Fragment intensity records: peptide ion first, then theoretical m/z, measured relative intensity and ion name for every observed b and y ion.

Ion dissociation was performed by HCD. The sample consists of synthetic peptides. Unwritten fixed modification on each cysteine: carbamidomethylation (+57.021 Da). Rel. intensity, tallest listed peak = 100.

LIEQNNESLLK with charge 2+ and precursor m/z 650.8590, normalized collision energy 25
147.113[28](y1) 227.175[90](b2) 260.197[21](y2) 356.218[19](b3) 373.281[7](y3)
409.224[2](y7 2+) 460.313[19](y4) 473.254[7](y8 2+) 484.277[6](b4) 537.775[39](y9 2+)
589.356[9](y5) 594.317[19](y10 2+) 598.320[3](b5) 703.398[12](y6) 817.441[30](y7)
841.405[2](b7) 945.500[32](y8) 1041.521[2](b9) 1074.543[100](y9) 1154.605[2](b10)
1187.627[5](y10)

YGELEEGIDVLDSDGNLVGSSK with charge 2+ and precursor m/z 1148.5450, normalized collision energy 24
234.145[14](y2) 321.177[14](y3) 350.135[23](b3) 378.198[100](y4) 463.219[18](b4)
477.267[32](y5) 590.351[9](y6) 592.261[32](b5) 721.304[32](b6) 761.415[32](y8)
778.325[18](b7) 876.442[14](y9) 891.409[50](b8) 917.439[5](y18 2+) 963.474[41](y10)
973.981[9](y19 2+) 1006.436[32](b9) 1078.501[82](y11) 1105.505[45](b10) 1191.585[95](y12)
1218.589[23](b11) 1290.654[27](y13) 1333.616[18](b12) 1405.681[86](y14) 1518.765[9](y15)
1535.675[9](b14) 1575.786[45](y16) 1704.829[23](y17) 1819.823[5](b17) 1833.871[9](y18)
1918.892[9](b18)

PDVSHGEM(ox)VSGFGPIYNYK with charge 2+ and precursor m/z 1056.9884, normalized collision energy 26
310.176[67](y2) 424.219[67](y3) 536.246[100](b5) 587.282[67](y4) 722.310[33](b7)
797.419[33](y6) 854.441[67](y7) 857.898[67](y15 2+) 901.414[67](y16 2+) 902.404[33](b17 2+)
950.949[67](y17 2+) 968.414[67](b9) 983.936[33](b18 2+) 1145.563[67](y10) 1259.536[33](b12)
1316.558[33](b13) 1526.694[33](b15) 1577.730[67](y14)

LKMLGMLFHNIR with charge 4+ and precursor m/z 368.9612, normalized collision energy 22
175.119[6](y1) 187.117[1](b3 2+) 242.186[14](b2) 243.659[1](b4 2+) 267.157[5](y6 3+)
270.156[39](y4 2+) 288.203[5](y2) 310.837[5](y7 3+) 343.690[58](y5 2+) 373.227[19](b3)
400.232[100](y6 2+) 402.246[25](y3) 453.918[83](y11 3+) 465.753[39](y7 2+) 486.311[3](b4)
494.263[83](y8 2+) 539.305[47](y4) 543.332[15](b5) 550.805[27](y9 2+) 616.326[18](y10 2+)
674.373[9](b6) 686.373[28](y5) 787.457[7](b7) 799.457[9](y6)

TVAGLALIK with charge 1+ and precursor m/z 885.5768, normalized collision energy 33
147.113[31](y1) 201.123[27](b2) 260.197[33](y2) 272.160[17](b3) 329.182[52](b4)
373.281[56](y3) 442.266[48](b5) 444.318[90](y4) 513.303[100](b6) 557.402[12](y5)
614.424[35](y6) 626.387[42](b7) 685.461[50](y7)

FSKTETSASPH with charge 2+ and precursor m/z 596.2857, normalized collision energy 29
156.077[57](y1) 253.130[100](y2) 340.162[16](y3) 363.203[12](b3) 470.225[13](b9 2+)
479.235[57](y9 2+) 498.231[18](y5) 522.751[42](y10 2+) 593.293[10](b5) 599.278[24](y6)
728.321[32](y7) 829.369[60](y8) 852.410[9](b8) 939.442[25](b9) 957.464[9](y9)

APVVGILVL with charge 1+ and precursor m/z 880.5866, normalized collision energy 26
169.097[2](b2) 231.170[2](y2) 268.166[11](b3) 344.254[2](y3) 367.234[19](b4)
424.255[23](b5) 514.360[3](y5) 537.340[88](b6) 613.428[13](y6) 650.424[100](b7)
749.492[81](b8) 809.549[2](y8)

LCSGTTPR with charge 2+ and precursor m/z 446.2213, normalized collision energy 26
175.119[4](y1) 272.172[5](y2) 274.122[22](b2) 361.154[2](b3) 373.219[3](y3)
389.679[19](y7 2+) 474.267[3](y4) 531.289[18](y5) 618.321[100](y6) 778.351[21](y7)

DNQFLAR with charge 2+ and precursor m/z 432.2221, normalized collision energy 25
175.119[19](y1) 230.077[27](b2) 246.156[63](y2) 317.687[3](y5 2+) 358.136[13](b3)
359.240[82](y3) 505.204[3](b4) 506.309[100](y4) 634.367[66](y5)

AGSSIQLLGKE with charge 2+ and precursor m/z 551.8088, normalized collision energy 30
129.066[24](b2) 148.060[19](y1) 216.098[16](b3) 276.155[17](y2) 303.130[9](b4)
333.177[100](y3) 344.205[4](y6 2+) 400.747[5](y7 2+) 416.214[13](b5) 446.261[60](y4)
487.779[4](y9 2+) 516.290[8](y10 2+) 559.345[43](y5) 687.404[65](y6) 770.441[12](b8)
800.488[34](y7) 827.462[6](b9) 887.520[20](y8) 974.552[17](y9) 1031.573[18](y10)

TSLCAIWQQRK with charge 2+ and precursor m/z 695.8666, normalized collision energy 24
147.113[5](y1) 189.087[12](b2) 302.171[8](b3) 303.214[13](y2) 429.751[2](y6 2+)
431.272[17](y3) 462.202[12](b4) 465.269[2](y7 2+) 533.239[21](b5) 545.285[44](y8 2+)
559.331[34](y4) 601.827[71](y9 2+) 622.814[8](b10 2+) 645.343[26](y10 2+) 646.323[20](b6)
745.410[100](y5) 832.402[5](b7) 858.494[41](y6) 929.532[40](y7) 960.461[2](b8)
1088.519[2](b9) 1089.562[35](y8) 1202.646[8](y9) 1244.620[4](b10)

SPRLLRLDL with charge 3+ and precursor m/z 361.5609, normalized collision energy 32
132.102[30](y1) 247.129[9](y2) 341.193[16](b3) 362.235[41](b6 2+) 418.777[9](b7 2+)
449.795[11](y7 2+) 454.277[7](b4) 476.290[81](b8 2+) 498.322[100](y8 2+) 516.314[21](y4)
567.361[6](b5) 629.398[20](y5) 742.482[14](y6)